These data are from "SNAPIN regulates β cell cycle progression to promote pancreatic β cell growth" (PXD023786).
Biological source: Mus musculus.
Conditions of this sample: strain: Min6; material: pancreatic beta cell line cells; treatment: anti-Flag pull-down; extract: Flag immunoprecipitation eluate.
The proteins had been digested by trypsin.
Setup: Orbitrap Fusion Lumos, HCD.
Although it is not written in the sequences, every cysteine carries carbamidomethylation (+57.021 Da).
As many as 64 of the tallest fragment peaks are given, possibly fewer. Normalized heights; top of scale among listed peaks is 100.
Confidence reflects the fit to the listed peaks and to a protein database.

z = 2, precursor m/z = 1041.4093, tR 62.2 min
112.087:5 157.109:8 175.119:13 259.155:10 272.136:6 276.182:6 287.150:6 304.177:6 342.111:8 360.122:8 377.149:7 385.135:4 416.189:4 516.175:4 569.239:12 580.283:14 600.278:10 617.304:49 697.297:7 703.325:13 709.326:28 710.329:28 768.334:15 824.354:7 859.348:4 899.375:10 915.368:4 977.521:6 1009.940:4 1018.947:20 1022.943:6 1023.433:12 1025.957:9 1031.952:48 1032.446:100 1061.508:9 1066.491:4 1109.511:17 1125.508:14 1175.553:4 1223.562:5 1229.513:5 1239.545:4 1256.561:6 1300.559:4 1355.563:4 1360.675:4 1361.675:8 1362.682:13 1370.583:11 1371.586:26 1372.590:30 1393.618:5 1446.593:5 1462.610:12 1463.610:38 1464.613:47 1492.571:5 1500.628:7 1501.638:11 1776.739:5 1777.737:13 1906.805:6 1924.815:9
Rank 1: ETM(ox)CSSM(ox)NPIMAQCFDK (likely, 70%); or ETM(ox)CSSMNPIM(ox)AQCFDK (unlikely, 20%)
The site of the modification is ambiguous.
Organism: Mus musculus
Neutral mass: 2080.804 Da
Peak identities, taking the likeliest candidate: 360.122 -> b3-H2O, 569.239 -> y4, 697.297 -> y5, 768.334 -> y6, 899.375 -> y7, 1109.511 -> y9, 1223.562 -> y10, 1370.583 -> y11, 1393.618 -> y12-CH4SO
Probably co-isolated: RFPTDYASTSEDEFGSNR (2+), giving 175.119 -> y1, 304.177 -> b2, 580.283 -> y5, 617.304 -> b5, 709.326 -> y6, 824.354 -> y7, 1462.610 -> y13